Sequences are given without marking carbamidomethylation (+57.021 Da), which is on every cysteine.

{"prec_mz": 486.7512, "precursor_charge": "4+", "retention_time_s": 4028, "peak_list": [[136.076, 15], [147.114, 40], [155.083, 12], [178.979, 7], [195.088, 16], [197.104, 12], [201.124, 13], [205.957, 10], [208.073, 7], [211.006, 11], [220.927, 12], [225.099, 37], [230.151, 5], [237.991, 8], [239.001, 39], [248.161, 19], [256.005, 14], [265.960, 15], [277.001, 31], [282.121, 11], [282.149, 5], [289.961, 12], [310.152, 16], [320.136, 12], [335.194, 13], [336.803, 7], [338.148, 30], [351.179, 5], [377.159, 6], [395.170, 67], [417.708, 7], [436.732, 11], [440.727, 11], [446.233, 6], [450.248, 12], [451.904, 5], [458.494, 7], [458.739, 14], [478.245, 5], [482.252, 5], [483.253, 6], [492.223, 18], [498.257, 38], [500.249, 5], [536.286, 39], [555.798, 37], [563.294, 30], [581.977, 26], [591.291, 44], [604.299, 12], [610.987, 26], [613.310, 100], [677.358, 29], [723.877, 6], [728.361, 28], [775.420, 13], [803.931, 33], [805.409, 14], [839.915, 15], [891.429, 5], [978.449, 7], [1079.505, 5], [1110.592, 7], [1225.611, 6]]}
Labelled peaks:
y1 +K: 147.114
y2 +T: 248.161
y3 +S: 335.194
y4 +Y: 498.257
y9: 1110.592
y9++: 555.798
y10 +D: 1225.611
y10++: 613.310
y11++ +K: 677.358
y11+++: 451.904
y13++ +PV: 775.420
y14++ +G: 803.931
y14+++: 536.286
y15+++ +H: 581.977
y15++++: 436.732
y16+++ +S: 610.987
y16++++: 458.494
b3 +[Acetyl]-ASH: 338.148
b4 +G: 395.170
b5 +P: 492.223
b6 +V: 591.291
b8++ +KD: 417.708
b13++: 723.877
b14++ +Y: 805.409
y2-H2O: 230.151
y10-H2O++: 604.299
b3-H2O: 320.136
b4-H2O: 377.159
b15-H2O++: 839.915
a3: 310.152
a6: 563.294
p-H2O++++: 482.252
internal GP: 155.083
internal HG: 195.088
internal SH-CO: 197.104
internal SH: 225.099
internal SHG: 282.121
internal ERVD: 500.249
Imm-Y: 136.076
Candidates, best first:
1. [Acetyl]-ASHGPVKDIERVDYSTK	confident
Modified residues: acetylation on the N-terminus | Chemical formula: C84H134N24O29 | Theoretical neutral mass: 1942.9749 Da | Matched intensity: 74% | Bond coverage: 12 of 16 | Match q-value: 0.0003 | Measured neutral mass: 1942.976 Da

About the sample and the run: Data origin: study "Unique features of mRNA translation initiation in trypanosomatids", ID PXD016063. The study's record names Leishmania tarentolae and Trypanosoma cruzi strain CL Brener. Proteins precipitated with ammonium acetate in methanol, trypsin digested, analysed by nanoLC-MS/MS on a Q Exactive Plus with EASY-nLC 1000. Digestion of the proteins employed trypsin.